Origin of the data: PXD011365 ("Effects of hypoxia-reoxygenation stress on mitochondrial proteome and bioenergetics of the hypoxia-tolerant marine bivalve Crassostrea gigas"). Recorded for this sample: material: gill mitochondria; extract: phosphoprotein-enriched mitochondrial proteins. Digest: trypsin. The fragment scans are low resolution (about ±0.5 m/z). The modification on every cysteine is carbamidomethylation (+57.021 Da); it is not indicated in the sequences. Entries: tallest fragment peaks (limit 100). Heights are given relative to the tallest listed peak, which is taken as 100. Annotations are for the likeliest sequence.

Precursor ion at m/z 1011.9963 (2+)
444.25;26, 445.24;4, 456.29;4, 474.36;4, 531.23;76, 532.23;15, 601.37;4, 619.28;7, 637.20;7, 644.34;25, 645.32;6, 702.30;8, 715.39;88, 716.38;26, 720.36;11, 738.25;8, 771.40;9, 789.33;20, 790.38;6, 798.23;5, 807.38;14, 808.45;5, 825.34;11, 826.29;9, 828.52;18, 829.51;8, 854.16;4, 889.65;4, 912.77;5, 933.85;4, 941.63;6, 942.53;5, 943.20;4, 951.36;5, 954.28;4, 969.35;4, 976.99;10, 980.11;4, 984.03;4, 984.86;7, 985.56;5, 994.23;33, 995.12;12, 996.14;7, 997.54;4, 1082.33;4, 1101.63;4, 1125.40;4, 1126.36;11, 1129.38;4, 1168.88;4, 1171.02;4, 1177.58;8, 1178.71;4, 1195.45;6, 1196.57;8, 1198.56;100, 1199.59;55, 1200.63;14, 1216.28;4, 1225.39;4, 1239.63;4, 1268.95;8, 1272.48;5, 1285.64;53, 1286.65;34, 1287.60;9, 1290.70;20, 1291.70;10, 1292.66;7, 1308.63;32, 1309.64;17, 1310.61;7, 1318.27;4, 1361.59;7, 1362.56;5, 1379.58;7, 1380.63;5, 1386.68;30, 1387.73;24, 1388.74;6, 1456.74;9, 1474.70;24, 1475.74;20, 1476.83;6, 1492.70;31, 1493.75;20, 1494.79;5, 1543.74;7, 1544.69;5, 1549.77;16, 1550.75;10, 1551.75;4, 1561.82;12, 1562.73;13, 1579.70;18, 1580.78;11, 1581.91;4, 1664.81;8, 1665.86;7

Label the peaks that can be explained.
444.25  y4
531.23  y5 +S
644.34  y6 +L
715.39  y7 +A
828.52  y8 +I
941.63  y9 +L
1101.63  y10 +C
1198.56  y11 +P
1285.64  y12 +S
1386.68  y13 +T
1549.77  y14 +Y
1664.81  y15 +D
637.20  b6
738.25  b7 +T
825.34  b8 +S
1082.33  b10 +PC
1195.45  b11 +L
1308.63  b12 +I
1379.58  b13 +A
1492.70  b14 +L
1579.70  b15 +S
456.29  b5-H2O
619.28  b6-H2O
720.36  b7-H2O
807.38  b8-H2O
1177.58  b11-H2O
1361.59  b13-H2O
1474.70  b14-H2O
1561.82  b15-H2O
445.24  y4+i
532.23  y5+i
645.32  y6+i
716.38  y7+i
808.45  b8-H2O+i
829.51  y8+i
1178.71  b11-H2O+i
1199.59  y11+i
1286.65  y12+i
1309.64  b12+i
1362.56  b13-H2O+i
1380.63  b13+i
1387.73  y13+i
1475.74  b14-H2O+i
1493.75  b14+i
1550.75  y14+i
1580.78  b15+i
1665.86  y15+i

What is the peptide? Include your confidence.
TGSIDYTSPCLIALSPDGR
Probability: 0.99

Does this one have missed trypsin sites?
Missed sites: 0.

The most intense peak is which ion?
m/z 1198.56 is due to y11, that is, the last 11 residues (PCLIALSPDGR), charge 1+.

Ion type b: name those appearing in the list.
b6, b7, b8, b10, b11, b12, b13, b14 and b15.

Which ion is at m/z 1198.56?
The signal at m/z 1198.56 corresponds to y11, namely the last 11 residues (PCLIALSPDGR), charge 1+.